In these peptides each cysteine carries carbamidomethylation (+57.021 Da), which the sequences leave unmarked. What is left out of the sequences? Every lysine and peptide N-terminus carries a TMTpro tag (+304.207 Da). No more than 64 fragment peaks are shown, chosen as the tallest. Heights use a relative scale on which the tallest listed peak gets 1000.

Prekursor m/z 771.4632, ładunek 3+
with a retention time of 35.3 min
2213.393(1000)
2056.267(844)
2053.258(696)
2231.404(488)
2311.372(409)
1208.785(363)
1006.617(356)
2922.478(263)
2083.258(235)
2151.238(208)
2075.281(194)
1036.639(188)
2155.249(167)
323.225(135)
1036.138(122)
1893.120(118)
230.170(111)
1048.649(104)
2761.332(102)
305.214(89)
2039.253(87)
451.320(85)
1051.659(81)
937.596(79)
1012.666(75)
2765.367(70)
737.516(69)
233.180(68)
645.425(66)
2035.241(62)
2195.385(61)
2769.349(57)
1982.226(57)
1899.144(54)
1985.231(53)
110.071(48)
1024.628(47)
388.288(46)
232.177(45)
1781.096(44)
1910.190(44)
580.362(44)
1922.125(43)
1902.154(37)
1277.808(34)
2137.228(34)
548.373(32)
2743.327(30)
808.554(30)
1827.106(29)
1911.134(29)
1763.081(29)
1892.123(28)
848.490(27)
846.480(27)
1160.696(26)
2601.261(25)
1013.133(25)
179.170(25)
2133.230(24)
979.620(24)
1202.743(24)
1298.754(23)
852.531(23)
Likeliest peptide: KAES(ph)PVKEK
ID confidence: fairly confident
Alternative assignments: none
Formula: C76[13C]28H179N16[15N]8O30P
Calculated monoisotopic mass: 2311.3659 Da
Error: +0.8 ppm
Share of listed intensity explained: 15%
Backbone bonds with an ion: 7 of 8
Species: Rattus norvegicus
Order not shown by the fragments: P5-V6
Matched peaks:
2213.393(1000) <n/a>
2056.267(844) <n/a>
2053.258(696) <n/a>
2231.404(488) <n/a>
2311.372(409) <n/a>
1208.785(363) <y5>
1006.617(356) <b4-H3PO4>
2922.478(263) <n/a>
2083.258(235) <n/a>
2151.238(208) <n/a>
2075.281(194) <n/a>
1036.639(188) <n/a>
2155.249(167) <n/a>
323.225(135) <n/a>
1036.138(122) <n/a>
1893.120(118) <n/a>
230.170(111) <n/a>
1048.649(104) <n/a>
2761.332(102) <n/a>
305.214(89) <whole tag>
2039.253(87) <n/a>
451.320(85) <y1>
1051.659(81) <n/a>
937.596(79) <b3>
1012.666(75) <y3>
2765.367(70) <n/a>
737.516(69) <b1>
233.180(68) <n/a>
645.425(66) <n/a>
2035.241(62) <n/a>
2195.385(61) <n/a>
2769.349(57) <n/a>
1982.226(57) <n/a>
1899.144(54) <n/a>
1985.231(53) <n/a>
110.071(48) <n/a>
1024.628(47) <n/a>
388.288(46) <n/a>
232.177(45) <n/a>
1781.096(44) <n/a>
1910.190(44) <n/a>
580.362(44) <y2>
1922.125(43) <n/a>
1902.154(37) <n/a>
1277.808(34) <y6-H3PO4>
2137.228(34) <n/a>
548.373(32) <n/a>
2743.327(30) <n/a>
808.554(30) <b2>
1827.106(29) <n/a>
1911.134(29) <n/a>
1763.081(29) <n/a>
1892.123(28) <n/a>
848.490(27) <n/a>
846.480(27) <n/a>
1160.696(26) <n/a>
2601.261(25) <n/a>
1013.133(25) <n/a>
179.170(25) <n/a>
2133.230(24) <n/a>
979.620(24) <n/a>
1202.743(24) <b6-H3PO4>
1298.754(23) <n/a>
852.531(23) <n/a>

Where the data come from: The sample comes from Rattus norvegicus. Conditions of this sample: material: hippocampus; time: aged (70 weeks old at start); tmt mix: ethanol gavage and water gavage rats; fraction: 18. The peptides result from digestion with trypsin. Instrument = Q Exactive HF.